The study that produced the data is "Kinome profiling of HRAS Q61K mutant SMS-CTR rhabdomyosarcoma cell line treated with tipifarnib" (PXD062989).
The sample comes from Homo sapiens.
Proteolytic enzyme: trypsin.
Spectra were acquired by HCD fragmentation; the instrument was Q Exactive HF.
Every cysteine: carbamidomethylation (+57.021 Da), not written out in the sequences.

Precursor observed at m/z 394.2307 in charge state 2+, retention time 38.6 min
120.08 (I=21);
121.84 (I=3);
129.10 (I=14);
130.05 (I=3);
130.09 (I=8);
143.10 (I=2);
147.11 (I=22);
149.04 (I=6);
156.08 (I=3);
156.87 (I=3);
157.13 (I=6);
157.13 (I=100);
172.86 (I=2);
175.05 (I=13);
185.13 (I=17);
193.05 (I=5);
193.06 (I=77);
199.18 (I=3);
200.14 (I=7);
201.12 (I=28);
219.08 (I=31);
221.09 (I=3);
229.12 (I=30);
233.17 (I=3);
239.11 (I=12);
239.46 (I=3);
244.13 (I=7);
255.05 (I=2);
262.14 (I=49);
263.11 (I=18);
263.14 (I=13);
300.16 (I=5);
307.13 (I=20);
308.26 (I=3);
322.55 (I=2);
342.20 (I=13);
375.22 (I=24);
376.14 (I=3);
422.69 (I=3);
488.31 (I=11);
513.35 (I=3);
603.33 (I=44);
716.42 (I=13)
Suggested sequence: ALDLIDK (prob. 0.50); else ALDLLDK (prob. 0.50)
Fragment annotation (first sequence): [(129.10, "y1-H2O+"), (130.09, "y1-NH3+"), (147.11, "y1+"), (157.13, "a2+"), (185.13, "b2+"), (201.12, "LD-CO internal"), (229.12, "LD internal"), (244.13, "y2-H2O+"), (262.14, "y2+"), (300.16, "b3+"), (342.20, "LDL internal"), (375.22, "y3+"), (488.31, "y4+"), (603.33, "y5+"), (716.42, "y6+")]